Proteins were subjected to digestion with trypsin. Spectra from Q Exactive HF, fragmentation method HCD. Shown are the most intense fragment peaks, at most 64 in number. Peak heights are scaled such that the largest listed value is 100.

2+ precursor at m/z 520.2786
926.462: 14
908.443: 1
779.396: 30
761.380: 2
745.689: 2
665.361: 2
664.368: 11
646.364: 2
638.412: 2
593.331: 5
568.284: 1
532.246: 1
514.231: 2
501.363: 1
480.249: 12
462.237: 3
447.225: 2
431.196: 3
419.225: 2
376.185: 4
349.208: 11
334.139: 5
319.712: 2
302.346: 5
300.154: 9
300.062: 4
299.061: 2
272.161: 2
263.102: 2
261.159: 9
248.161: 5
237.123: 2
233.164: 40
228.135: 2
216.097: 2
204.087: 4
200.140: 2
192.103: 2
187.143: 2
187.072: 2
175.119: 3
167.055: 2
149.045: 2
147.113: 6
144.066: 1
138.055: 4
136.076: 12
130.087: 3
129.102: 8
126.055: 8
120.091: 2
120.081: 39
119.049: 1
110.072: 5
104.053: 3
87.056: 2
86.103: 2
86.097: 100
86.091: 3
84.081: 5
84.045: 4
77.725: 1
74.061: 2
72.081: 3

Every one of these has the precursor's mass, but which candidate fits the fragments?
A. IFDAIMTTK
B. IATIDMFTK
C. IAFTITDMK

Option: A; peptide: IFDAIMTTK.

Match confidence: high
Fragment assignments: 86.097 = immonium L/I; 233.164 = a2; 120.081 = immonium F; 779.396 = y7; 926.462 = y8; 480.249 = y4; 349.208 = y3; 664.368 = y6; 261.159 = b2; 300.154 = internal-DAI; 129.102 = y1-H2O; 147.113 = y1; 248.161 = y2; 84.081 = immonium K-NH3; 334.139 = internal-FDA; 593.331 = y5; 376.185 = b3; 462.237 = y4-H2O; 104.053 = immonium M; 431.196 = internal-DAIM; 130.087 = y1-NH3; 263.102 = internal-FD; 74.061 = immonium T; 187.072 = internal-DA; 761.380 = y7-H2O; 447.225 = b4; 419.225 = a4; 646.364 = y6-H2O; 908.443 = y8-H2O